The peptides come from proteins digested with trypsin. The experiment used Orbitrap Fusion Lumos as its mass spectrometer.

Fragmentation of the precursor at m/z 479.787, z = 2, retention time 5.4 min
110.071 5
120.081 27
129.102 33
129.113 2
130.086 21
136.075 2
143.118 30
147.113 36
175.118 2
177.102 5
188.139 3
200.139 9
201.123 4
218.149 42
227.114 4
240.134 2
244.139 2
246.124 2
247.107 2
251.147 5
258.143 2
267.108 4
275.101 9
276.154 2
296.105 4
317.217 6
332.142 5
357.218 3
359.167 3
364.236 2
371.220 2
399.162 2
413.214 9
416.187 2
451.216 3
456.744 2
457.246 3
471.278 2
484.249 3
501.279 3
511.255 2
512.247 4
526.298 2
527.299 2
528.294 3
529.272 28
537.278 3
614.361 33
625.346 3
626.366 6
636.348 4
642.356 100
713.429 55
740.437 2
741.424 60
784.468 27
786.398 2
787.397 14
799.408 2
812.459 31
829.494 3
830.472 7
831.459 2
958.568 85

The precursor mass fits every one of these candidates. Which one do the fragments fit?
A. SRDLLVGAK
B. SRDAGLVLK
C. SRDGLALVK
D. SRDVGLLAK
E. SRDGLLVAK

Answer: E
The b and y ions that match come to 7 for A, 4 for B, 6 for C, 7 for D and 11 for E.

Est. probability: 0.99
Peak annotations: y1-H2O (129.102), immonium R (129.113), y1-NH3 (130.086), y1 (147.113), y2-H2O (200.139), y2-NH3 (201.123), y2 (218.149), b2-NH3 (227.114), b2 (244.139), y3 (317.217), b3 (359.167), b7^2 (371.220), b4-NH3 (399.162), b4 (416.187), parent-NH3^2 (471.278), a5 (501.279), b5-NH3 (512.247), b5 (529.272), a6 (614.361), b6 (642.356), a7 (713.429), b7 (741.424), a8 (784.468), b8 (812.459), parent (958.568)